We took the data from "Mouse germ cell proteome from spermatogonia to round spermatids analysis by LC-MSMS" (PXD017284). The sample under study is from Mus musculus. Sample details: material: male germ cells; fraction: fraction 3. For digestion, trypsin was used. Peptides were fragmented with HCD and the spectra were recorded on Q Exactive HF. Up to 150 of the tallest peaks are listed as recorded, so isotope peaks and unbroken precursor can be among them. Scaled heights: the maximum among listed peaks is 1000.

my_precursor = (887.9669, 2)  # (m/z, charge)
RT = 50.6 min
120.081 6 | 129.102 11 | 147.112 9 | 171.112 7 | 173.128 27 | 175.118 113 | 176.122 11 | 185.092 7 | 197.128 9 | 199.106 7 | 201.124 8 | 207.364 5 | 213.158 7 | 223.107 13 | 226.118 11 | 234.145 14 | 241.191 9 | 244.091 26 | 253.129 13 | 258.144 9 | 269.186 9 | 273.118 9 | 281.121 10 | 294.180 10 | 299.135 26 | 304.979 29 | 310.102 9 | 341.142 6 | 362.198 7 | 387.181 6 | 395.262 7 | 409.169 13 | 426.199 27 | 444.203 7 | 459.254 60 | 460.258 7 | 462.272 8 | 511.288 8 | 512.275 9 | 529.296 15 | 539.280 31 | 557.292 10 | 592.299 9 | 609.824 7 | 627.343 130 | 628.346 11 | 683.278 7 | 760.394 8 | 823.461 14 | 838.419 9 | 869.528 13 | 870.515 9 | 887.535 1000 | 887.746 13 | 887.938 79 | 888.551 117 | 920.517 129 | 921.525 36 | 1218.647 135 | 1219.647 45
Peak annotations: y1 +K = 147.112; y2 +S = 234.145; y3 +Q = 362.198; y4 +P = 459.254; y6 +PA = 627.343; y8 +PV = 823.461; y9 +P = 920.517; y12 +PSN = 1218.647; y12++ = 609.824; b2 +SL = 201.124; b3 +G = 258.144; b4 +E = 387.181; b5 +G = 444.203; b6 +L = 557.292; y1-H2O = 129.102; y5-H2O = 512.275; b5-H2O = 426.199; b6-H2O = 539.280; a2 = 173.128; a6 = 529.296; int LG = 171.112; int PS = 185.092; int PV = 197.128; int PQ = 226.118; int GEG = 244.091; int PSN-H2O = 281.121; int PPV = 294.180; int PSN = 299.135; int PPVPA = 462.272; y4 M+1 = 460.258; y6 M+1 = 628.346; y9 M+1 = 921.525; y12 M+1 = 1219.647
Interpretation: SLGEGLPSNPPVPAPQSK
How sure: 0.99
Lower-ranked matches: none
Modifications: none; Error: -3.9 ppm; Backbone bonds with an ion: 12 of 17; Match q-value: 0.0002; Protein's organism: Mus musculus; Observed mass: 1773.919 Da; Stretches of unproven order: S1-L2, P7-N9, P11-V12, P13-A14